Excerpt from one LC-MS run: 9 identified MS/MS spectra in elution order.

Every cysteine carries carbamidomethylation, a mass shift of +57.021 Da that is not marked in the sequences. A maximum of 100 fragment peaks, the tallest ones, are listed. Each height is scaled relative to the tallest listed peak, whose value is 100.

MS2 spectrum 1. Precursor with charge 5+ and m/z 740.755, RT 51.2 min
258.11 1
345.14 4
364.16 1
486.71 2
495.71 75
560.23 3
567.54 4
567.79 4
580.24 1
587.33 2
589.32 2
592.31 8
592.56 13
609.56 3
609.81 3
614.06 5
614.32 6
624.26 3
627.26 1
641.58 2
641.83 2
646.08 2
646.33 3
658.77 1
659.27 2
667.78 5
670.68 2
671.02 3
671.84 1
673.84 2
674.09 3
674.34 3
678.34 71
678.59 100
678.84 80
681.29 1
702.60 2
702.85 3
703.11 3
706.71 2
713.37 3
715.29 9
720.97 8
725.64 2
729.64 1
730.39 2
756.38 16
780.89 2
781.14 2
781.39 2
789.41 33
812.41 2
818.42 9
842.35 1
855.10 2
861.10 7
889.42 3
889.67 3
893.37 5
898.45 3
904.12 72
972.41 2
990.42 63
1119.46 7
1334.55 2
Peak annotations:
- y9^2, 495.71
- b26^3, 904.12
- y9, 990.42
- b23^3, 789.41
- b22^3, 756.38
- b24^3, 818.42
- b25^3, 861.10
- y10, 1119.46
- y8, 893.37
- y12^2, 667.78
- internal-SQE, 345.14
- y10^2, 560.23
- b21^3, 713.37
- y11^2, 624.26
- b20^3 13C, 671.02
- y12, 1334.55
- y12-NH3^2, 659.27
- y9-H2O, 972.41
- b20^3, 670.68
- y9-H2O^2, 486.71
- y6, 681.29
- y5, 580.24
- internal-PPDTTD, 627.26
- y3, 364.16
- y12-H2O^2, 658.77
- internal-QE, 258.11
Sequences that fit:
- KKPGLAPSEETAPQPHAAAQQEVSQEPPDTTDGCK - 90%

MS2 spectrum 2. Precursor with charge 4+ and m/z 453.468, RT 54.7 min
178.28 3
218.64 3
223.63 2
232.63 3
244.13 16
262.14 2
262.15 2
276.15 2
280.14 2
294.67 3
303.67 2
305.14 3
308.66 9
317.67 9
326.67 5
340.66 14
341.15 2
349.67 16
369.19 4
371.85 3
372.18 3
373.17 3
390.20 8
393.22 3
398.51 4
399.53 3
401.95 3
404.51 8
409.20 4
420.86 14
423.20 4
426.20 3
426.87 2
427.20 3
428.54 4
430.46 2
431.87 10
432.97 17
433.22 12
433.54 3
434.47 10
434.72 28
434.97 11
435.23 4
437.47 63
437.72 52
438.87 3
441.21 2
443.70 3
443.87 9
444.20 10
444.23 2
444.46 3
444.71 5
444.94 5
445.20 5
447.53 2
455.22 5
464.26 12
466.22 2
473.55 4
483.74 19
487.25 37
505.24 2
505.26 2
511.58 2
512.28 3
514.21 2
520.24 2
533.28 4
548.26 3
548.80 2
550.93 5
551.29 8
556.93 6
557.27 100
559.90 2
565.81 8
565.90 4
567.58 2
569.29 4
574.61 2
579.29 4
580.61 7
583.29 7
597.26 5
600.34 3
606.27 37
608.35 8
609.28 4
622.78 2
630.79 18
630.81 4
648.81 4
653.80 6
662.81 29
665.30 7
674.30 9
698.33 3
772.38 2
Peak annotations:
- y10^2, 557.27
- precursor-CH4SO^4, 437.47
- precursor-CH4SO^4 13C, 437.72
- y4, 487.25
- b12^2, 606.27
- b13^2, 662.81
- y9^2, 483.74
- y11^2, 630.79
- b7^2, 349.67
- y4^2, 244.13
- b7-H2O^2, 340.66
- y11^3, 420.86
- b5, 464.26
- y12^2, 674.30
- b6, 551.29
- y3, 390.20
- b12^3, 404.51
- y16^3, 580.61
- y12-H2O^2, 665.30
- b13-H2O^2, 653.80
- y15^3, 556.93
- b12-H2O^2, 597.26
- y8^2, 455.22
- b6-H2O, 533.28
- b8^2, 423.20
- y13^3, 473.55
- b4, 393.22
- y5, 600.34
- y3-H2O, 372.18
- b7, 698.33
- y10-H2O^2, 548.26
- b5^2, 232.63
- y3-NH3, 373.17
- y10^3, 371.85
- b3, 280.14
- b5-H2O^2, 223.63
- y2, 262.14
- b6^2, 276.15
- b10^2, 520.24
- internal-PQD, 341.15
- y7, 772.38
Sequences that fit:
- AAHLASM(+15.99)FGHGDLPQDK - 99%

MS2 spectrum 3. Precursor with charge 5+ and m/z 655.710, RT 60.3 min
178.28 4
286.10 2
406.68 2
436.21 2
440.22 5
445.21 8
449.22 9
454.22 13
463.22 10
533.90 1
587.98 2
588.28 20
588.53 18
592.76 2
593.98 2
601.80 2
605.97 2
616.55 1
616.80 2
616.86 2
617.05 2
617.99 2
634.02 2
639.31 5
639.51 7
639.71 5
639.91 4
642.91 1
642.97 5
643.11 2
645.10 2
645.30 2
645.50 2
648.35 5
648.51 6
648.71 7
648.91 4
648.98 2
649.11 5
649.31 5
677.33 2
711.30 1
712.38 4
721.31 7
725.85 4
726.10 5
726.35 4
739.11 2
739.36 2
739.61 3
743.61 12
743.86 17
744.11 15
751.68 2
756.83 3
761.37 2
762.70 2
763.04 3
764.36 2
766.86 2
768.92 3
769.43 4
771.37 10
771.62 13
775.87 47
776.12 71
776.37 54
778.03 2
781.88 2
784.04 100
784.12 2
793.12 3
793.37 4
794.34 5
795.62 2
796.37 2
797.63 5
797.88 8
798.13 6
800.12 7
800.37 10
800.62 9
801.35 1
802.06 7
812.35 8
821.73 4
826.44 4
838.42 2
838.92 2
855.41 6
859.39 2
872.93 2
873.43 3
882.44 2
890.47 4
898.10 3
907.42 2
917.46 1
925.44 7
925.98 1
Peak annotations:
- y20^3, 784.04
- b10-H2O^2, 454.22
- b10^2, 463.22
- b9, 812.35
- y11^2, 721.31
- b10, 925.44
- y22^3, 855.41
- b9-H2O, 794.34
- y21^3, 821.73
- y24^3, 898.10
- y12^2, 756.83
- b18-H2O^2 13C, 873.43
- y9^2, 592.76
- b17^2 13C, 838.92
- b16^2, 781.88
- precursor-CH4SO^5 13C, 643.11
- b17^2, 838.42
- b18-H2O^2, 872.93
- y19^3, 751.68
- b10-H2O, 907.42
- b9^2, 406.68
- b3-H2O, 286.10
- y13^3, 533.90
- b8, 711.30
- precursor-CH4SO^5, 642.91
- b19^2, 917.46
Sequences that fit:
- SSEAAHGATLPTRGPELSAQEQM(+15.99)EGM(+15.99)LCRK - 90%

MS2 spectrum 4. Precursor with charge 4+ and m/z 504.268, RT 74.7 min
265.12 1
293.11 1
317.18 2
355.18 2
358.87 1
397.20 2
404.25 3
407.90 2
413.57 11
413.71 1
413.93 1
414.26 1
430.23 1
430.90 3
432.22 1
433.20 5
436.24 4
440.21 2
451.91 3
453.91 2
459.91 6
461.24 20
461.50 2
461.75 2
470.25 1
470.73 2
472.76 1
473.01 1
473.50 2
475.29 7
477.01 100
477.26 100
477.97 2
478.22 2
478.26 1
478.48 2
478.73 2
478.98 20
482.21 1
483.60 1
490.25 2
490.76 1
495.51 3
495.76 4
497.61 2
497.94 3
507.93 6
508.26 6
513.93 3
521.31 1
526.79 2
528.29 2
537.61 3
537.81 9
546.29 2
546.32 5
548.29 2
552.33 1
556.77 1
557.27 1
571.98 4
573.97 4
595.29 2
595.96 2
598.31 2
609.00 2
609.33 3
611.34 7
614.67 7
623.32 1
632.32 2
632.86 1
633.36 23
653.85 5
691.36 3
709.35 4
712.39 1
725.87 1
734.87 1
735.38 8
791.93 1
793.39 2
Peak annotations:
- y7, 633.36
- b12^3, 461.24
- b10^2, 537.81
- y5, 475.29
- b11^2, 611.34
- y6, 546.32
- b15^3, 537.61
- b12^2, 691.36
- y4, 404.25
- b14^3, 513.93
- y8, 793.39
- y7^2, 317.18
- b11^3, 407.90
- b13^3, 490.25
- y9^2, 470.73
- y8^2, 397.20
- y12-NH3^2, 632.32
- b13^2, 734.87
- b13-H2O^2, 725.87
- b10^3, 358.87
- b18^3, 623.32
Sequences that fit:
- KLSGHPNIVQFCSAASIGK - 90%

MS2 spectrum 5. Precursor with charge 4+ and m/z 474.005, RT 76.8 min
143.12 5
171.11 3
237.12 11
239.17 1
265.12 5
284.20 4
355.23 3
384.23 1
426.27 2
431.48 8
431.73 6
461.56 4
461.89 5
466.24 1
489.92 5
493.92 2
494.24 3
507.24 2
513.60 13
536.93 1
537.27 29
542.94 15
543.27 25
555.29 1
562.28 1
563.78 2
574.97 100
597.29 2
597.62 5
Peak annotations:
- y15^3, 574.97
- y14^3, 537.27
- y13^3, 513.60
- y15^4, 431.48
- y15^4 13C, 431.73
- y12^3, 489.92
- a2, 143.12
- b3, 284.20
- b2, 171.11
- b4, 355.23
- y8^2, 507.24
- b5, 426.27
- y9^2, 563.78
- b8^2, 384.23
- y11^3, 466.24
Sequences that fit:
- GILAAANRLEAAEM(+15.99)YRK - 90%

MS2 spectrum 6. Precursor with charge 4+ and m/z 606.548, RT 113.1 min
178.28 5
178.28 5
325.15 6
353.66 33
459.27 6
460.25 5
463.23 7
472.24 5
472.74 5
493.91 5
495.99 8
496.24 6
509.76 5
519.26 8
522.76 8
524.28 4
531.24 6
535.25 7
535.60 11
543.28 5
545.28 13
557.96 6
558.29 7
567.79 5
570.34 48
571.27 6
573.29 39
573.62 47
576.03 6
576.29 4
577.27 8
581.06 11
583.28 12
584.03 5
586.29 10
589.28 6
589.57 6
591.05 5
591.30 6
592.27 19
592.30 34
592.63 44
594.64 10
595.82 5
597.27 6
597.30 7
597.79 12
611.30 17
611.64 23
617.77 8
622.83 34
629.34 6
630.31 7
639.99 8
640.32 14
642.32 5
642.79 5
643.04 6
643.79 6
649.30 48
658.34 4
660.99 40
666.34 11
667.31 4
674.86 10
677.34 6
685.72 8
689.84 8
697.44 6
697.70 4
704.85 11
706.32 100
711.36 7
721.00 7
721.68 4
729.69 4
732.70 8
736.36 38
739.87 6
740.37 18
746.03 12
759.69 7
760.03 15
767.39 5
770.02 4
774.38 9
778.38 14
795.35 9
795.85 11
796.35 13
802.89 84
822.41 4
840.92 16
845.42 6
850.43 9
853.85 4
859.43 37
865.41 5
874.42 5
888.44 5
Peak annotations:
- y7, 706.32
- b14^2, 802.89
- y6, 649.30
- b15^3 13C, 573.62
- b16^3 13C, 592.63
- b15^3, 573.29
- b15^2, 859.43
- b16^3, 592.30
- b10^2, 622.83
- y7^2, 353.66
- b17^3 13C, 611.64
- y5, 592.27
- b17^3, 611.30
- b21^3 13C, 760.03
- b11^2, 666.34
- b14^3, 535.60
- b13^2, 774.38
- b15-H2O^2, 850.43
- b18^3, 630.31
- y4, 535.25
- b21^3, 759.69
- y6^2, 325.15
Sequences that fit:
- HSM(+15.99)LTIFREISTDGLGGGDCLK - 90%

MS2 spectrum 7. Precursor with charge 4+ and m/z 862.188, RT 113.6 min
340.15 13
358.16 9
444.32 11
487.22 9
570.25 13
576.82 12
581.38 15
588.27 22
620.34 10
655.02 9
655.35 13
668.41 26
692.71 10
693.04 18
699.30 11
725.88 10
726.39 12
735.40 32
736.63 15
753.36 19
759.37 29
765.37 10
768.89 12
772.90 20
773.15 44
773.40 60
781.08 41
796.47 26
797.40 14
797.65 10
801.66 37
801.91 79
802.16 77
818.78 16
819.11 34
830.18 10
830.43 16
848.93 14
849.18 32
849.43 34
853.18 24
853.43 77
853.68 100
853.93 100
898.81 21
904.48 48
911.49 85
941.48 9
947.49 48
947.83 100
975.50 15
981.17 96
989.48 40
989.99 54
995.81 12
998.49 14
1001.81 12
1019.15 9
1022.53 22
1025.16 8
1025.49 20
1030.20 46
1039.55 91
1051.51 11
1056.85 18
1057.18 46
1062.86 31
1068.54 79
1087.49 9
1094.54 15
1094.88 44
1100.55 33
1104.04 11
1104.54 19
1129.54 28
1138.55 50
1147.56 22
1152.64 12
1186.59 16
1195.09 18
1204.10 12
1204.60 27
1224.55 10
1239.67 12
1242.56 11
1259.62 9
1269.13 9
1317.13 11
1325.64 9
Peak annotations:
- y24^3 13C, 947.83
- y25^3, 981.17
- y9, 1039.55
- y8, 911.49
- y27^3, 1068.54
- y27^4 13C, 801.91
- y27^4 13C2, 802.16
- y26^4 13C2, 773.40
- b16-NH3^2, 989.99
- b19-H2O^2, 1138.55
- y24^3, 947.49
- y23^3, 904.48
- y26^3, 1030.20
- y26^4 13C, 773.15
- y20^3, 781.08
- b16-H2O^2, 989.48
- y27^4, 801.66
- y21^3 13C, 819.11
- b28^3, 1100.55
- y19^3, 735.40
- b27^3, 1062.86
- b20^2 13C, 1204.60
- y6, 668.41
- y7, 796.47
- y9-NH3, 1022.53
- b5-H2O, 588.27
- b19^2, 1147.56
- b26^3 13C, 1025.49
- y26^4, 772.90
- b18^2 13C, 1104.54
- b20-H2O^2, 1195.09
- y18^3 13C, 693.04
- y21^3, 818.78
- y5, 581.38
- b16^2, 998.49
- y17^3 13C, 655.35
- b3-H2O, 340.15
- y10^2, 576.82
- y10, 1152.64
- y13^2 13C, 726.39
- b20^2, 1204.10
- y11, 1239.67
- y4, 444.32
- b10, 1242.56
- b18^2, 1104.04
- b22-NH3^2, 1317.13
- y13^2, 725.88
- y18^3, 692.71
- y11^2, 620.34
- b19^3, 765.37
- b10-H2O, 1224.55
- b22^2, 1325.64
- b21-NH3^2, 1259.62
- b3, 358.16
- y17^3, 655.02
- b4-H2O, 487.22
- b9-H2O, 1087.49
- b26^3, 1025.16
Sequences that fit:
- ELDFTEEQIHQIRIENPNSLQDQSHALLK - 99%

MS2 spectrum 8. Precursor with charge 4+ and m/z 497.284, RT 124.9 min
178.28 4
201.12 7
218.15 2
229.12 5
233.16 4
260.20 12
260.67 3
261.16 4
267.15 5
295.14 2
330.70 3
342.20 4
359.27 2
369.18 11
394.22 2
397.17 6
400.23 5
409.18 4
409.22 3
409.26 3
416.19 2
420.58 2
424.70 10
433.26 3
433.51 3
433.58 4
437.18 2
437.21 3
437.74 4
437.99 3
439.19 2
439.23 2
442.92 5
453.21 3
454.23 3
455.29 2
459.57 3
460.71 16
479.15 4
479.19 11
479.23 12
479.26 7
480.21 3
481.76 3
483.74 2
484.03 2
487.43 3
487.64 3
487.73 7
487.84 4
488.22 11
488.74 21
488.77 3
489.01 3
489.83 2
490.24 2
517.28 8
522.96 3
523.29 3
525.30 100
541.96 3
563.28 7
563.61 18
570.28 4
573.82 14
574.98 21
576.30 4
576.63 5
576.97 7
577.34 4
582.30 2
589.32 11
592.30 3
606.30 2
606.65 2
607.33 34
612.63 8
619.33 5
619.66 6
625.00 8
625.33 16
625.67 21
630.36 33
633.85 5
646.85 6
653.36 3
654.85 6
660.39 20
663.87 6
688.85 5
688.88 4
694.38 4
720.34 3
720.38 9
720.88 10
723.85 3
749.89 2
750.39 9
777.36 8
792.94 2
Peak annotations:
- b10^2, 607.33
- y6, 660.39
- b11^2, 663.87
- b11^3, 442.92
- y12^2, 688.88
- y6^2, 330.70
- y11^2, 653.36
- y3, 359.27
Sequences that fit:
- FHLLVANRDFIDSVLVK - 85%

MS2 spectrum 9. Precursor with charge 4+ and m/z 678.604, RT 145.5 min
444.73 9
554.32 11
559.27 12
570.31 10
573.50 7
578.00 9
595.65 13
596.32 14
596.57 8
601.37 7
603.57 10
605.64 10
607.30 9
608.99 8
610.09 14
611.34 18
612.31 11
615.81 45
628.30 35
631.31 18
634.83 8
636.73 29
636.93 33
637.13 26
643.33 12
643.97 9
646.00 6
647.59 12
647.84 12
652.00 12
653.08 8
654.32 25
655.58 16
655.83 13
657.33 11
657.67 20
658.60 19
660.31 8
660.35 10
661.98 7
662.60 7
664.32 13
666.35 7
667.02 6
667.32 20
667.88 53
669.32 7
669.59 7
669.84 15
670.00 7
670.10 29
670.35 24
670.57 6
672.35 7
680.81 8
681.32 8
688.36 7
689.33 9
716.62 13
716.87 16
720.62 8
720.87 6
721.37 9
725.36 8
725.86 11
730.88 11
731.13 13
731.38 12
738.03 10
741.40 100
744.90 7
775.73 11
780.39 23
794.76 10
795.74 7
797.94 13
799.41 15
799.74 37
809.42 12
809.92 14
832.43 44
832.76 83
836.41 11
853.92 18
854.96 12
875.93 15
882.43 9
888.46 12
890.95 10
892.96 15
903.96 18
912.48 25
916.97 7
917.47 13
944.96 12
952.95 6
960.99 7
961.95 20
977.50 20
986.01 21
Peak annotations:
- b6, 741.40
- y12^2, 667.88
- b10^2, 615.81
- b5, 628.30
- y16^2, 912.48
- y17^2, 986.01
- y17-NH3^2, 977.50
- y17^3, 657.67
- y11^2, 611.34
- y16-NH3^2, 903.96
- y14^2, 797.94
- y15^2, 854.96
- b7, 888.46
- b9^2, 559.27
- y10^2, 554.32
- y15^3, 570.31
- b10-NH3^2, 607.30
- b11^2, 689.33
- b7^2, 444.73
- b11-NH3^2 13C, 681.32
- b11-NH3^2, 680.81
- precursor-CH4SO^4, 662.60
Sequences that fit:
- NREEVIFDNLM(+15.99)LNPVSQLSHAIR - 90%

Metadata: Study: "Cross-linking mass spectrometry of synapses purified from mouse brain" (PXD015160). organism=Mus musculus. The proteins underwent trypsin digestion. The instrument was LTQ Orbitrap, and the fragmentation method was CID.